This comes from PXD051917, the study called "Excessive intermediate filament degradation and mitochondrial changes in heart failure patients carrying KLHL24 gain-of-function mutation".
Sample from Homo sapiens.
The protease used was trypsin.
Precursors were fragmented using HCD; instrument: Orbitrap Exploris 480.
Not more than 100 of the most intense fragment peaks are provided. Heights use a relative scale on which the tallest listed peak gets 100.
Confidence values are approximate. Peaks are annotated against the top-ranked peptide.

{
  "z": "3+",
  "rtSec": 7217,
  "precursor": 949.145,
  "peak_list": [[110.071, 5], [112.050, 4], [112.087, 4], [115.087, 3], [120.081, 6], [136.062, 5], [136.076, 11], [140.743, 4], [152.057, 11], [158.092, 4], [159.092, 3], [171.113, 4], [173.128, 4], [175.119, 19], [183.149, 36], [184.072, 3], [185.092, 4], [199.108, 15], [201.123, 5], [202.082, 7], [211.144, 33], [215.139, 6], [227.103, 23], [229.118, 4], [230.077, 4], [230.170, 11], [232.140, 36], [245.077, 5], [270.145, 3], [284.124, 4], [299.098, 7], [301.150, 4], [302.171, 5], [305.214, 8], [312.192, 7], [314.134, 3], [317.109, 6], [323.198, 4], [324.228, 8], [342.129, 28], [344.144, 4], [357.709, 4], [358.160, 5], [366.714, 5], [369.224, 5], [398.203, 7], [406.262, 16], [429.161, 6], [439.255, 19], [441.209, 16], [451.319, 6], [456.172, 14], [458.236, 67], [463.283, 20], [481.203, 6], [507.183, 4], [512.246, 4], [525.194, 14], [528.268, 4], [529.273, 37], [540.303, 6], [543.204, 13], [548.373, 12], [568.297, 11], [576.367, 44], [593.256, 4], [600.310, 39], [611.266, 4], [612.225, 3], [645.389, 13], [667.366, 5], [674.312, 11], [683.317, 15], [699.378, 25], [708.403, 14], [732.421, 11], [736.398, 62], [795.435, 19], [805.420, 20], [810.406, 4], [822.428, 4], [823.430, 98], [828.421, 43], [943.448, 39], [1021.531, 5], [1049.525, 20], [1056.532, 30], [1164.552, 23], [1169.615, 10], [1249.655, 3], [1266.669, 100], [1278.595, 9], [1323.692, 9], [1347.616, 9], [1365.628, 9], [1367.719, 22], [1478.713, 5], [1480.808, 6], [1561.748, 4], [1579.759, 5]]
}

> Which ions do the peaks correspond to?
112.09 imm(R-NH3) | 158.09 y(1)-NH3 | 171.11 GL internal | 173.13 SL-CO internal | 175.12 y(1) | 183.15 PL-CO internal | 184.07 NS-H2O internal | 185.09 SP internal | 199.11 TP internal | 201.12 SL internal | 202.08 NS internal | 211.14 PL internal | 215.14 LT internal | 227.10 PE internal | 229.12 LD internal | 230.08 DN internal | 232.14 y(2) | 245.08 ED internal | 284.12 PEG internal | 299.10 DNS-H2O internal | 302.17 SLT internal | 305.21 cleaved tag | 312.19 LTP internal | 314.13 SPE internal | 317.11 DNS internal | 324.23 PLL internal | 342.13 PED internal | 344.14 DEV internal | 358.16 LDE internal | 406.26 b(1) | 429.16 SPED internal | 439.26 PLLD internal | 441.21 y(4)-NH3 | 456.17 PEDN internal | 458.24 y(4) | 463.28 b(2) | 512.25 y(5)-NH3 | 529.27 y(5) | 543.20 PEDNS internal | 548.37 a(3) | 568.30 PLLDE internal | 576.37 b(3) | 600.31 y(6) | 667.37 PLLDEV internal | 699.38 y(7) | 708.40 a(4) | 736.40 b(4) | 795.44 a(5) | 805.42 b(5)-H2O | 810.41 y(8)-H2O | 823.43 b(5) | 828.42 y(8) | 943.45 y(9) | 1021.53 a(7) | 1049.53 b(7) | 1056.53 y(10) | 1164.55 b(8) | 1169.62 y(11) | 1266.67 y(12) | 1278.60 b(9) | 1347.62 b(10)-H2O | 1365.63 b(10) | 1367.72 y(13) | 1478.71 b(11) | 1480.81 y(14) | 1561.75 b(12)-H2O | 1579.76 b(12)

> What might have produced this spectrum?
- [TMTpro]-TGLC[Carbamidomethyl]SPEDNSLTPLLDEVAAPEGR (99%)